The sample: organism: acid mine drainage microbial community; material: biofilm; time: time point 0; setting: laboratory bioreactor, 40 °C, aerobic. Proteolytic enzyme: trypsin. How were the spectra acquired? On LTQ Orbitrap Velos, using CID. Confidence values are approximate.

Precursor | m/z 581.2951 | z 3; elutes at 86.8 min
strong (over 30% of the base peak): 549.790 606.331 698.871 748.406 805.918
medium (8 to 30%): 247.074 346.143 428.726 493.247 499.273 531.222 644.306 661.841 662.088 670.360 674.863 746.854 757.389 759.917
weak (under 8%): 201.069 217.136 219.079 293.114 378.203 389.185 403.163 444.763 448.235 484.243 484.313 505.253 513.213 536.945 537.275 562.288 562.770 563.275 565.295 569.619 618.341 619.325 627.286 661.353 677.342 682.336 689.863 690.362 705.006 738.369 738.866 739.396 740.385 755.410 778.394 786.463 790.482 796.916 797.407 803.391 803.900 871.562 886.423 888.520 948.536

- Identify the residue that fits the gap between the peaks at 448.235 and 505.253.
  The residue mass of glycine (G) is 57.021, which matches the gap of 57.018.

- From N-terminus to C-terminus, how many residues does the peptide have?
  Number of residues: 16.

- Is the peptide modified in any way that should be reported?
  Yes. Modification(s): deamidation on N2.

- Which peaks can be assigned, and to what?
  219.079 is a_2, 247.074 is b_2, 346.143 is b_3, 378.203 is y_7^2, 403.163 is b_4, 428.726 is y_8^2, 448.235 is y_4, 484.243 is y_9-H2O^2, 493.247 is y_9^2, 499.273 is y_14^3, 505.253 is y_5, 513.213 is b_5-H2O, 531.222 is b_5, 549.790 is y_10^2, 562.770 is b_10^2, 563.275 is b_10^2+i, 606.331 is y_11^2, 618.341 is y_6, 627.286 is b_6-NH3, 644.306 is b_6, 661.353 is y_12-H2O^2, 661.841 is y_12-NH3^2, 670.360 is y_12^2, 689.863 is y_13-H2O^2, 690.362 is y_13-NH3^2, 698.871 is y_13^2, 738.369 is y_7-NH3, 739.396 is y_14-H2O^2, 748.406 is y_14^2, 757.389 is b_7, 796.916 is y_15-H2O^2, 797.407 is y_15-NH3^2, 805.918 is y_15^2

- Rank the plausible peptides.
  MN(deam)VGQILETHLGMAAR [99%]